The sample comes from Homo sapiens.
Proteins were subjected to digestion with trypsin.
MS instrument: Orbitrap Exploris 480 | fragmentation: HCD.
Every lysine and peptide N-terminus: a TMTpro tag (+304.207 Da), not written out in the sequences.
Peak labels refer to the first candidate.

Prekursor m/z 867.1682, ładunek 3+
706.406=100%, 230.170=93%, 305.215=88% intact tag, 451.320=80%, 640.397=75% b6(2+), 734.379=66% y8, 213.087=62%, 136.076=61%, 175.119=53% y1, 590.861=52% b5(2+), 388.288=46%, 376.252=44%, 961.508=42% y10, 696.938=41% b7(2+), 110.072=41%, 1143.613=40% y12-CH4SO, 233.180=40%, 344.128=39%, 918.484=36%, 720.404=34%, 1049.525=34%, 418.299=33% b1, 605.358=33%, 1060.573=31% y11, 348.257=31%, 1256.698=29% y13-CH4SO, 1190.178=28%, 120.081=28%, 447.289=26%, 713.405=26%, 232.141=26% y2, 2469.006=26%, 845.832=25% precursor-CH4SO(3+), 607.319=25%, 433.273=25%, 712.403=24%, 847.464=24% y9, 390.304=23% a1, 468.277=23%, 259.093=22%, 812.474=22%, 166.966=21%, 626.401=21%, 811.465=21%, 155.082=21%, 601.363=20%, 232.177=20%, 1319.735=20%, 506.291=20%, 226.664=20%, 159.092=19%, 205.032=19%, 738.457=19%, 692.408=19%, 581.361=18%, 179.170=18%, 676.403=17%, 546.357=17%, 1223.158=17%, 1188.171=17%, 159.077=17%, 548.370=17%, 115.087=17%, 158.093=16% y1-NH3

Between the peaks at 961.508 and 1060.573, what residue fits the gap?
Here the gap is 99.065, a match for valine (V) with its residue mass of 99.068.

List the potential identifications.
LSKNEVLM(ox)VNIGSLSTGGR
Confidence: 0.99